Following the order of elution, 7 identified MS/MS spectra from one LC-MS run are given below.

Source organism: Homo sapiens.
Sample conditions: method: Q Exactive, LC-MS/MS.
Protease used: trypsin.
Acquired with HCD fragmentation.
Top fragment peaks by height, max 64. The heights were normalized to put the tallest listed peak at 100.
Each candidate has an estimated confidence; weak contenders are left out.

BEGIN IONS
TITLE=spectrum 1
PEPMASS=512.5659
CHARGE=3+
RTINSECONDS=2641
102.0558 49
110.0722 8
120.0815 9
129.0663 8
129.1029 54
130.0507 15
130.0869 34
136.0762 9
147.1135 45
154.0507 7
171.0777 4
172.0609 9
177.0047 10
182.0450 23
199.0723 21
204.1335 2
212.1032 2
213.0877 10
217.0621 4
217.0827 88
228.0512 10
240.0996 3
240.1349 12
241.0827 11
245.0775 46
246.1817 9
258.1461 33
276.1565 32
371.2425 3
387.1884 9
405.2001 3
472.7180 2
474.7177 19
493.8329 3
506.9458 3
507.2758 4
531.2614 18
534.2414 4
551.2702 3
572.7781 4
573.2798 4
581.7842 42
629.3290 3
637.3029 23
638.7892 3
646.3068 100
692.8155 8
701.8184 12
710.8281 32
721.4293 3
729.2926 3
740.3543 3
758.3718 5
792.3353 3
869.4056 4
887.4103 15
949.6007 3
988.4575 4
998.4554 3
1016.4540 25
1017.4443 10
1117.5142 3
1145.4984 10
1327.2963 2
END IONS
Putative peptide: N[Deamidated]EETLREEEEEK
Chance of being right: 0.99
Could also be: none
Modified residues: deamidation on N1
Molecular formula: C61H98N16O30
Assigned peaks: y10^2 at 646.3068, a2 at 217.0827, y1-H2O at 129.1029, immonium E at 102.0558, b2 at 245.0775, y1 at 147.1135, y9^2 at 581.7842, y1-NH3 at 130.0869, y2-H2O at 258.1461, y2 at 276.1565, y11^2 at 710.8281, y10-H2O^2 at 637.3029, y7^2 at 474.7177, y8^2 at 531.2614, y11-H2O^2 at 701.8184, b2-NH3 at 228.0512, y3-H2O at 387.1884, y4 at 534.2414, y9-H2O^2 M+1 at 573.2798, y9-H2O^2 at 572.7781, y6 at 792.3353, y3 at 405.2001, internal-TLR at 371.2425

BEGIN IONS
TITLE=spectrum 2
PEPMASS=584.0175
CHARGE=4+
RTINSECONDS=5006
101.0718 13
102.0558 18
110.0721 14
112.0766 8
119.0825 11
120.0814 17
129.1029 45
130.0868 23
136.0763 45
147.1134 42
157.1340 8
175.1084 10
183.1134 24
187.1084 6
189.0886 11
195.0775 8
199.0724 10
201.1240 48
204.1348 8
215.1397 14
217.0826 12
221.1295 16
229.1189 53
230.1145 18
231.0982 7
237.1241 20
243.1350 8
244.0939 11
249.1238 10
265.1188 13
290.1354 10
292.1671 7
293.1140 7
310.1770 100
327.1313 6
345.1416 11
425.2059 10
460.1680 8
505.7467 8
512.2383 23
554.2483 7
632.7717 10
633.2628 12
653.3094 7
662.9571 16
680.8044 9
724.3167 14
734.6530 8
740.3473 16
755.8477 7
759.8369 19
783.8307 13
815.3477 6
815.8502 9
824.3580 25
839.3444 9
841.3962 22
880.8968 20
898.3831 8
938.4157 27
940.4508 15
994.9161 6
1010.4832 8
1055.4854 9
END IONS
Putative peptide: IDTQDIEASHYRGYGN[Deamidated]SDYK
Chance of being right: 0.99
Could also be: none
Modified residues: deamidation on N16
Molecular formula: C100H145N27O38
Assigned peaks: y2 at 310.1770, b2 at 229.1189, a2 at 201.1240, y1-H2O at 129.1029, immonium Y at 136.0763, y1 at 147.1134, y16^2 at 938.4157, y14^2 at 824.3580, y4 at 512.2383, y1-NH3 at 130.0868, y15^2 at 880.8968, y13^2 at 759.8369, immonium E at 102.0558, internal-TQ at 230.1145, y12^2 at 724.3167, immonium H at 110.0721, internal-IE-CO at 215.1397, immonium Q at 101.0718, internal-DT at 217.0826, internal-QD at 244.0939, internal-DT-CO at 189.0886, internal-DTQ at 345.1416, internal-DT-H2O at 199.0724, y3 at 425.2059, y11^2 at 680.8044, y14-NH3^2 at 815.8502, internal-DTQD at 460.1680, internal-IE at 243.1350, y2-H2O at 292.1671, internal-DTQ-H2O at 327.1313, y14-H2O^2 at 815.3477

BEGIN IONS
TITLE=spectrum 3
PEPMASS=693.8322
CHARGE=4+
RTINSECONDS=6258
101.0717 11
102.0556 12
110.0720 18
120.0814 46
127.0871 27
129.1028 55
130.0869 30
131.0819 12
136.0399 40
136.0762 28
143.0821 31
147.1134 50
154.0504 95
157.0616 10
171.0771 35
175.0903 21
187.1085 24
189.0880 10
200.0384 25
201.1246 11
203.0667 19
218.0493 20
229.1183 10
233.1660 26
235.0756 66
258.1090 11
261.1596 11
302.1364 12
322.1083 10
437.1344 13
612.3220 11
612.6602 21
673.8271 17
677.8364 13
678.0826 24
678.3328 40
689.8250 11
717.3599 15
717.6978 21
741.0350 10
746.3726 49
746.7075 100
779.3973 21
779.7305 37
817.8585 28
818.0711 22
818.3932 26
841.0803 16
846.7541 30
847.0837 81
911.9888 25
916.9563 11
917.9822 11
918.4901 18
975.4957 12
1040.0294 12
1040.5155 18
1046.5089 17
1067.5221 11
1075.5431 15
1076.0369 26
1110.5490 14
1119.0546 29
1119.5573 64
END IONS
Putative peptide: SM[Oxidation]SDVSAEDVQNLRQLRYEEMQK
Chance of being right: 0.90
Could also be: none
Modified residues: oxidation on M2
Molecular formula: C113H186N34O43S2
Assigned peaks: y18^3 M+1 at 746.7075, y21^3 M+1 at 847.0837, b2 at 235.0756, y18^2 M+1 at 1119.5573, y1-H2O at 129.1028, y1 at 147.1134, y18^3 at 746.3726, y19^3 M+1 at 779.7305, b2-CH4SO at 171.0771, y1-NH3 at 130.0869, y21^3 at 846.7541, y18^2 at 1119.0546, immonium Y at 136.0762, y17^2 M+1 at 1076.0369, y17^3 M+1 at 717.6978, y19^3 at 779.3973, y14^3 M+1 at 612.6602, y14^2 M+1 at 918.4901, b18-NH3^2 at 1046.5089, y17^2 at 1075.5431, y17^3 at 717.3599, y18-NH3^2 at 1110.5490, b4 at 437.1344, y16^2 at 1040.0294, y15^2 at 975.4957, immonium E at 102.0556, internal-SDV at 302.1364, immonium Q at 101.0717, y14^3 at 612.3220, y14^2 at 917.9822, b3-CH4SO at 258.1090, b3 at 322.1083

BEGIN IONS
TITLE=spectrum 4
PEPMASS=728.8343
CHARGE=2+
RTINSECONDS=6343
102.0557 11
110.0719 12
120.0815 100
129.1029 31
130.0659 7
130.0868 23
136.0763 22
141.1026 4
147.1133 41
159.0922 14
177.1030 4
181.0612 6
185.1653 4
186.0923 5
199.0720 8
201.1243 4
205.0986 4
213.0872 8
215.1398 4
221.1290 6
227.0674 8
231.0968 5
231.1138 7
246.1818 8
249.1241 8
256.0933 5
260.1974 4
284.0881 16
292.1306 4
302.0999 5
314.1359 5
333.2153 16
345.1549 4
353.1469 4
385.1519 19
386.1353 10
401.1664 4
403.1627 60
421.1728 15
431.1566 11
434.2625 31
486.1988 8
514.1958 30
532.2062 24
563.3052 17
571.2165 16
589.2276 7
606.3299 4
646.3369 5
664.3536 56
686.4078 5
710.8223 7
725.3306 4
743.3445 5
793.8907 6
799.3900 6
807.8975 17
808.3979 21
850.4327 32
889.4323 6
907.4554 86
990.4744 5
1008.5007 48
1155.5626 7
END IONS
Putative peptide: EN[Deamidated]GFTGWTETSVK
Chance of being right: 0.99
Could also be: none
Modified residues: deamidation on N2
Molecular formula: C64H93N15O24
Assigned peaks: immonium F at 120.0815, y8 at 907.4554, y6 at 664.3536, y9 at 1008.5007, y1 at 147.1133, y7 at 850.4327, y4 at 434.2625, y1-H2O at 129.1029, b5-H2O at 532.2062, y1-NH3 at 130.0868, y5 at 563.3052, b3-H2O at 284.0881, y3 at 333.2153, internal-N[Deamidated]GFT at 421.1728, immonium W at 159.0922, b4-H2O at 431.1566, a1 at 102.0557, y2 at 246.1818, b2-H2O at 227.0674, internal-FT at 249.1241, internal-TE-H2O at 213.0872, internal-FT-H2O at 231.1138, y10 at 1155.5626, b6-H2O at 589.2276, internal-FT-CO at 221.1290, y6-H2O at 646.3369, internal-TE at 231.0968, b3 at 302.0999, internal-GF at 205.0986, internal-TGW at 345.1549, internal-GF-CO at 177.1030

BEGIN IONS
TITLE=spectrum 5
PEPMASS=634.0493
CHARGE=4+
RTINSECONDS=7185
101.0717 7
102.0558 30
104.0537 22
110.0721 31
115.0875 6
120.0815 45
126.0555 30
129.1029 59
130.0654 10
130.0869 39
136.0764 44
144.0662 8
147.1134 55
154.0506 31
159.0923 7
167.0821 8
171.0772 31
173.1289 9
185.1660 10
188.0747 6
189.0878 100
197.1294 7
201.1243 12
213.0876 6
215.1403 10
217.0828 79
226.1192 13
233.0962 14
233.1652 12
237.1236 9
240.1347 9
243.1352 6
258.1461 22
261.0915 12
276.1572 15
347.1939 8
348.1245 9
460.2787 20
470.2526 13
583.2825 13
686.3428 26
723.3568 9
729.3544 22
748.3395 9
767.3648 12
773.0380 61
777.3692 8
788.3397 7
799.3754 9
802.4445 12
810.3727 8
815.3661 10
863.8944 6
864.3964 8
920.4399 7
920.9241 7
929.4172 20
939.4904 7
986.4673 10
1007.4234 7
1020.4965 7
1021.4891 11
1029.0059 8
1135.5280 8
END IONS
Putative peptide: SEMESLQRQFDQDHNLDLAEK
Chance of being right: 0.90
Could also be: none
Modified residues: none
Molecular formula: C105H165N31O40S
Assigned peaks: a2 at 189.0878, b2 at 217.0828, y19^3 at 773.0380, y1-H2O at 129.1029, y1 at 147.1134, immonium F at 120.0815, y1-NH3 at 130.0869, immonium H at 110.0721, immonium E at 102.0558, y17^3 at 686.3428, immonium M at 104.0537, y18^3 at 729.3544, y2-H2O at 258.1461, y4 at 460.2787, y2 at 276.1572, internal-EM-CO at 233.0962, y8^2 at 470.2526, y10-NH3^2 at 583.2825, internal-EM at 261.0915, internal-SL at 201.1243, internal-SL-CO at 173.1289, b3 at 348.1245, y17^2 at 1029.0059, y3 at 347.1939, y15-NH3^2 at 920.4399, immonium Q at 101.0717, y17-NH3^2 at 1020.4965, y8 at 939.4904

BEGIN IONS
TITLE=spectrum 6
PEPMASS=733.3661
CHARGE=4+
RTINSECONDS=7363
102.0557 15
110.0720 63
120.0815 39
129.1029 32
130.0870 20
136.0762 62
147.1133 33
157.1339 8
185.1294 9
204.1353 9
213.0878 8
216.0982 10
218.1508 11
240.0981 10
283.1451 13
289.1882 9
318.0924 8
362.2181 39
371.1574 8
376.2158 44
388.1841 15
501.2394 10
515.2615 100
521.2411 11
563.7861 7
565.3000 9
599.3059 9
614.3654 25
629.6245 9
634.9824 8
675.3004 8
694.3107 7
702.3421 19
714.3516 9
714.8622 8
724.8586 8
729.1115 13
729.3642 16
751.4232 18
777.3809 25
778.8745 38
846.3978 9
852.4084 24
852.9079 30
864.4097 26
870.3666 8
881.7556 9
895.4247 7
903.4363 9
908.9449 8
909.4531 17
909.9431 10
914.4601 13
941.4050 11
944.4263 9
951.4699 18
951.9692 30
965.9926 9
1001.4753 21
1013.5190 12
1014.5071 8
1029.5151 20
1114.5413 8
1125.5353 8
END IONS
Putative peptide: AIRTTAHYDPATEEFIIHSPDFEAAK
Chance of being right: 0.99
Could also be: none
Modified residues: none
Molecular formula: C132H196N34O42
Assigned peaks: b9^2 at 515.2615, immonium H at 110.0720, immonium Y at 136.0762, b7^2 at 376.2158, immonium F at 120.0815, b14^2 at 778.8745, y1 at 147.1133, y1-H2O at 129.1029, b15^2 M+1 at 852.9079, y17^2 M+1 at 951.9692, y8 at 864.4097, y7 at 777.3809, b6 at 614.3654, b15^2 at 852.4084, y9 at 1001.4753, y1-NH3 at 130.0870, b9 at 1029.5151, y17^2 at 951.4699, b7 at 751.4232, prec-NH3^4 M+1 at 729.3642, immonium E at 102.0557, prec-NH3^4 at 729.1115, y2 at 218.1508, y9^2 at 501.2394, y8-H2O at 846.3978, b2 at 185.1294, y3 at 289.1882, b13^2 at 714.3516, b11^2 at 599.3059, y5 at 565.3000, a2 at 157.1339, internal-PATEEF at 675.3004, internal-DP at 213.0878, b16^2 at 908.9449, b10^2 at 563.7861

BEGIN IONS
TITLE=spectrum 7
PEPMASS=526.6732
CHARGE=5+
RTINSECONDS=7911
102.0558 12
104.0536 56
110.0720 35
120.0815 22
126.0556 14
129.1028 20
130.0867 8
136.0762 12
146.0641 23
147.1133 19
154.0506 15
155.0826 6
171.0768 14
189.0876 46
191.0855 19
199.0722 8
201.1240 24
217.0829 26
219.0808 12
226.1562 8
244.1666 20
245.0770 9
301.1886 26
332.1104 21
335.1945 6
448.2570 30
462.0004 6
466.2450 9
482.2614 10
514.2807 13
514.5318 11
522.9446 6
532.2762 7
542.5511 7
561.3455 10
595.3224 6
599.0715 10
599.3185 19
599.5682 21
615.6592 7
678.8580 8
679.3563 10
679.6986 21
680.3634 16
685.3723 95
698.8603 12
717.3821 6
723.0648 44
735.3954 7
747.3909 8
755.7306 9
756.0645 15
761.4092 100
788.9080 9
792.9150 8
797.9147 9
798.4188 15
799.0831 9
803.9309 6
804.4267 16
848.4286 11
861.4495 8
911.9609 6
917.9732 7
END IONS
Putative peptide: MSEDLPYEVRRAQEINHLFGPK
Chance of being right: 0.90
Could also be: none
Modified residues: none
Molecular formula: C116H181N33O35S
Assigned peaks: y19^3 at 761.4092, y17^3 at 685.3723, immonium M at 104.0536, internal-SE-CO at 189.0876, y18^3 at 723.0648, immonium H at 110.0720, y4 at 448.2570, y3 at 301.1886, internal-SE at 217.0829, immonium F at 120.0815, internal-SED at 332.1104, y2 at 244.1666, y1-H2O at 129.1028, a2 at 191.0855, y1 at 147.1133, y20^3 at 804.4267, immonium E at 102.0558, immonium Y at 136.0762, b2 at 219.0808, y5 at 561.3455, internal-ED at 245.0770, y2-H2O at 226.1562, internal-SE-H2O at 199.0722, y1-NH3 at 130.0867, internal-GP at 155.0826